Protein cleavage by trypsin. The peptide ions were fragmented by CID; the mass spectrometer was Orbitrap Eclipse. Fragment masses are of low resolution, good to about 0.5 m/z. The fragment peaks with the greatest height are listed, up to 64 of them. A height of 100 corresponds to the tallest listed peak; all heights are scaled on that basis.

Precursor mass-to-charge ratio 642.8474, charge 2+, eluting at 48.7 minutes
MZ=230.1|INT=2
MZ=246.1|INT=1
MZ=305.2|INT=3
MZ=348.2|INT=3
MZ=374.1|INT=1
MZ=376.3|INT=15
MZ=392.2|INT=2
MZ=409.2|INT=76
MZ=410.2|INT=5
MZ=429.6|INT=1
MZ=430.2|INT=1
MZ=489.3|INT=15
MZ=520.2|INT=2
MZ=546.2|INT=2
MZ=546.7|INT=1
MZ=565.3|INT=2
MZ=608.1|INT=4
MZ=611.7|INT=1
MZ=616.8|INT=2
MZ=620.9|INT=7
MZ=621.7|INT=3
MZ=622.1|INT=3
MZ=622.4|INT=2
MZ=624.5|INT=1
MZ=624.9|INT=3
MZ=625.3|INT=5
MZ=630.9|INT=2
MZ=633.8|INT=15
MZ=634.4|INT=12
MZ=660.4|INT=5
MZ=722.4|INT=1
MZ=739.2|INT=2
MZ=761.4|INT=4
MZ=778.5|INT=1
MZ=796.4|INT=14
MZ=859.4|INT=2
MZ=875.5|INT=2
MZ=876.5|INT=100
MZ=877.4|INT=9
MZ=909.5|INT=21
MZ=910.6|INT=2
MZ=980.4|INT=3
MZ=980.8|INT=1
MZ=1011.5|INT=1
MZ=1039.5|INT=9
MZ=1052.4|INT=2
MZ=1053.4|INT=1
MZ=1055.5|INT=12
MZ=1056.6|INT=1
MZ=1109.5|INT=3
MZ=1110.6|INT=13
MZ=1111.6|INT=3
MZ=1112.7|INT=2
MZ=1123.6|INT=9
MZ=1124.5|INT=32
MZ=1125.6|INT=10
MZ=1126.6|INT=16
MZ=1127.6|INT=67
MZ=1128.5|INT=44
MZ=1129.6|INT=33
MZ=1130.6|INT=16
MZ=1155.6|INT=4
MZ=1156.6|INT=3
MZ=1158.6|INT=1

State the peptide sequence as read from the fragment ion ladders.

Precursor neutral mass is 1283.680 Da (m/z 642.8474, charge state 2+).

From a start of water plus a proton (19.018), the y ions read from the C-terminal end:
y2 246.1: +227.1 = maybe A + R, or L/I + N, or Q + V; order not shown
y3 409.2: +163.1 = Y
y5 625.3: +216.1 = maybe D + T, or E + S; order not shown
y7 796.4: +171.1 = maybe G + N; order not shown
y8 909.5: +113.1 = L/I
Gap between the last y ion and the whole peptide (MH+): 375.2 = A with the terminal +304.21

The b-ion series, read from the N-terminus, with a start of 1.007 (one proton):
b1 376.3: +375.3 = A with the terminal +304.21
b2 489.3: +113.0 = L/I
b4 660.4: +171.1 = maybe G + N; order not shown
b5 761.4: +101.0 = T
b6 876.5: +115.1 = D
b7 1039.5: +163.0 = Y
b8 1110.6: +71.1 = A
Subtracting water and the last b ion from MH+: 156.1 = R

Partial sequence: [TMTpro]-AL<gap 171.1>TDYAR. Any L could be I.

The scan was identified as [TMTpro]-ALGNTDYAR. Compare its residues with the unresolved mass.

171.1: GN, 171.064 by calculation
Calculated mass 1283.679 Da; observed 1283.680 Da.

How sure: 0.99
Peak annotations: y2 (246.1) | a1 (348.2) | b1 (376.3) | y3-NH3 (392.2) | y3 (409.2) | y3 M+1 (410.2) | b2 (489.3) | y5 (625.3) | parent-H2O++ (633.8) | b4 (660.4) | b5 (761.4) | y7 (796.4) | b6-NH3 (859.4) | b6 (876.5) | b6 M+1 (877.4) | y8 (909.5) | y8 M+1 (910.6) | b7 (1039.5) | b8 (1110.6) | b8 M+1 (1111.6)